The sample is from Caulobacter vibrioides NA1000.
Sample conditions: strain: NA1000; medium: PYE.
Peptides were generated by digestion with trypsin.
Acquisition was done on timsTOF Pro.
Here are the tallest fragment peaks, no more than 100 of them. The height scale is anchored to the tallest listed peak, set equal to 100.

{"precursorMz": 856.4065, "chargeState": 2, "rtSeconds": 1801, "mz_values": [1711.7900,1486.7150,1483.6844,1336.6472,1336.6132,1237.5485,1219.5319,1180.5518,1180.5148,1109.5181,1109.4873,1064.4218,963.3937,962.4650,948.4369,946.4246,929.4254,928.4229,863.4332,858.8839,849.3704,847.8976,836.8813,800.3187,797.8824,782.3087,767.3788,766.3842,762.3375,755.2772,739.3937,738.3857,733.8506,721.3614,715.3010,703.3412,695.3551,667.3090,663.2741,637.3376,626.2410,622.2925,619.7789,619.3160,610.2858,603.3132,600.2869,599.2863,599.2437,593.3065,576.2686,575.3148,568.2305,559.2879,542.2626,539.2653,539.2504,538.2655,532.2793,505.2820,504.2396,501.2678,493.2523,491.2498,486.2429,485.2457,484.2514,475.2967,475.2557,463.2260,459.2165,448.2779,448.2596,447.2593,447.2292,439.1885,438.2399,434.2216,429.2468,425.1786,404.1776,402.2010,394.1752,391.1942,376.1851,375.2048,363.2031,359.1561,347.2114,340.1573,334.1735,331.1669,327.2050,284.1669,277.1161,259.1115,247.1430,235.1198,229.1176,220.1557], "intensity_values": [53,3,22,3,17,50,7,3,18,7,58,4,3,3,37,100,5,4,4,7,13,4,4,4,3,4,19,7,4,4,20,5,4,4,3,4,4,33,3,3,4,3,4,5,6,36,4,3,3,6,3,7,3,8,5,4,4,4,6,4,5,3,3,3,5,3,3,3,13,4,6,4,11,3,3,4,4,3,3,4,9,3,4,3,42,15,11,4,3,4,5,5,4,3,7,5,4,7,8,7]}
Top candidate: VEFVGAYPSYDEAHK (prob. 0.99)
Mods: none; Chemical formula: C79H110N18O25; Calculated mass: 1710.7890 Da; Cleavages seen: 11 of 14; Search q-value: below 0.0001; Protein's organism: Caulobacter vibrioides
Peak annotations: 229.12: b(2)+; 247.14: int FV; 277.12: int EF; 284.17: y(2)+; 375.20: int FVGA; 376.19: b(3)+; 391.19: int VGAY; 447.26: a(4)+; 475.26: b(4)+; 484.25: y(4)+; 532.28: b(5)+; 575.31: a(6)+; 599.29: y(5)+; 603.31: b(6)+; 738.39: a(7)+; 762.34: y(6)+; 766.38: b(7)+; 847.90: precursor-NH3++; 849.37: y(7)+; 863.43: b(8)+; 928.42: y(8)-H2O+; 929.43: y(8)-H2O+ iso1; 946.42: y(8)+; 1109.49: y(9)+; 1180.51: y(10)+; 1219.53: y(11)-H2O+; 1237.55: y(11)+; 1336.61: y(12)+; 1483.68: y(13)+; 1711.79: precursor+